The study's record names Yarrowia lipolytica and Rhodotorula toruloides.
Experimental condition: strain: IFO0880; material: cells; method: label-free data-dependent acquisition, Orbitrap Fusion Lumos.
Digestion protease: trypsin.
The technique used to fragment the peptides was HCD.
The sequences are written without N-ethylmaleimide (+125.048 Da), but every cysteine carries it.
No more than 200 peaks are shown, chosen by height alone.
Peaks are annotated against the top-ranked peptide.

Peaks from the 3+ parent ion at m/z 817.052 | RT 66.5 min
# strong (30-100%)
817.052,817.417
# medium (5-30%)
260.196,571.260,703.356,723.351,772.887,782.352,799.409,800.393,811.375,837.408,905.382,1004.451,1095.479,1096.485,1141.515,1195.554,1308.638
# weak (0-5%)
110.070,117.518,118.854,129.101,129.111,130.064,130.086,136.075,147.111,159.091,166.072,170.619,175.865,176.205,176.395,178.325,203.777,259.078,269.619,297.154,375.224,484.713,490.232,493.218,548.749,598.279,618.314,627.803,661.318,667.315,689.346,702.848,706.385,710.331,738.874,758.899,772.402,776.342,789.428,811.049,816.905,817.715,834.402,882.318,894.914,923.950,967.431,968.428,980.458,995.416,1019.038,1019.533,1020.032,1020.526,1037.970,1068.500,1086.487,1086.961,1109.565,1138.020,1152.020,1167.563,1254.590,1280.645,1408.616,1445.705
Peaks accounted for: 110.070: immonium H | 129.101: y1-H2O | 130.086: y1-NH3 | 136.075: immonium Y | 147.111: y1 | 159.091: immonium W | 260.196: y2 | 375.224: y3 | 484.713: b7++ | 548.749: b8++ | 571.260: y10++ | 598.279: b9++ | 627.803: y11++ | 661.318: y6 | 667.315: b5 | 723.351: b11++ | 772.887: b12++ | 776.342: y7 | 782.352: b6 | 811.049: precursor-H2O+++ | 811.375: precursor-NH3+++ | 817.052: precursor+++ | 834.402: y14++ | 837.408: b13++ | 894.914: b14++ | 905.382: y8 | 968.428: b7 | 980.458: b16++ | 1004.451: y9 | 1037.970: b17++ | 1086.487: b18-H2O++ | 1086.961: b18-NH3++ | 1095.479: b18++ | 1138.020: y19-H2O++ | 1141.515: y10 | 1152.020: b19++ | 1167.563: a9 | 1195.554: b9 | 1254.590: y11 | 1280.645: a10 | 1308.638: b10 | 1445.705: b11
Assignment: RFEAYDWQVLHVEN[Deamidated]GNDDLK
Conf.: 99%
Also possible: none
Monoisotopic mass: 2448.1346 Da
Explained intensity: 63%
Bonds covered: 14 of 19